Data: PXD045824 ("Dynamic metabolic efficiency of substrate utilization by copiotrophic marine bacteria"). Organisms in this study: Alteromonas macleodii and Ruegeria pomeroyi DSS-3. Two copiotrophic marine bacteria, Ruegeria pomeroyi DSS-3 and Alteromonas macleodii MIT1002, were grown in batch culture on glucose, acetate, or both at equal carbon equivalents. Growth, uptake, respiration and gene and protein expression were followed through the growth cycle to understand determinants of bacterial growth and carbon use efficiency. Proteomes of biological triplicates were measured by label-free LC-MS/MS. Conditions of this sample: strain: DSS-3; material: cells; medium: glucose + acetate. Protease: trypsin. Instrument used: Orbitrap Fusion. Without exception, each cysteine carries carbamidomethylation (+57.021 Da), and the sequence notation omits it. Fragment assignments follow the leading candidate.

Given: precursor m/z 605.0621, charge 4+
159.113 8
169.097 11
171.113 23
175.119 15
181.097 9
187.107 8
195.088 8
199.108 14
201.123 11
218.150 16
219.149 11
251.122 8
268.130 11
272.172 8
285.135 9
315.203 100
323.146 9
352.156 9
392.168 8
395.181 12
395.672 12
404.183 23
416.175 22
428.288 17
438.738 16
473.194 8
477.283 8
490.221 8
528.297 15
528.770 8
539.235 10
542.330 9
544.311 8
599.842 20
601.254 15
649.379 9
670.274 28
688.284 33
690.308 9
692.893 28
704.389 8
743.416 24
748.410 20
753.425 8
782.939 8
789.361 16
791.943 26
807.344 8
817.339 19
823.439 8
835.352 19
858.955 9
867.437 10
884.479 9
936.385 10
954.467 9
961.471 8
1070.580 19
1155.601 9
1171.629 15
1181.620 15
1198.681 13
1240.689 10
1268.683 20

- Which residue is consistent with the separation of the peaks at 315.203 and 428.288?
  Delta = 113.085; match: leucine or isoleucine (L/I) (residue mass 113.084).

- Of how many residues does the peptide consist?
  22 residues long.

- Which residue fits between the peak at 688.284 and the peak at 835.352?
  The separation is 147.068, consistent with phenylalanine (F) at residue mass 147.068.

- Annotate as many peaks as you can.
  y2 (218.150), y3 (315.203), y4 (428.288), y10^2+ (542.330), y11 (1198.681), y11^2+ (599.842), y12^2+ (649.379), y13^2+ (692.893), y14^2+ (743.416), y15^2+ (791.943), y15^3+ (528.297), b3 (416.175), b4 (473.194), b5 (601.254), b6 (688.284), b7 (835.352), y2-NH3 (201.123), y15-H2O^2+ (782.939), b6-H2O (670.274), b7-H2O (817.339), a2 (251.122), int. SV-CO (159.113), int. PA (169.097), int. PT-CO (171.113), int. PT-H2O (181.097), int. SV (187.107), int. HG (195.088), int. PT (199.108), int. FH (285.135), int. HGQ (323.146)

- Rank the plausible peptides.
  MFHGQSFPTSVDETGRLVLPAK [almost certain]

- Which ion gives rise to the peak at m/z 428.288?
  m/z 428.288 is identified as y4, representing the last 4 residues (LPAK), charge 1+.

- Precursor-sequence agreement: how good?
  Theoretical m/z 605.0625; mass error -0.7 ppm.

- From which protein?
  Transcriptional regulator MraZ (mraZ, Q5LU80, Ruegeria pomeroyi), residues 87 to 108.

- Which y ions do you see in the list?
  y2, y3, y4, y10, y11, y12, y13, y14 and y15.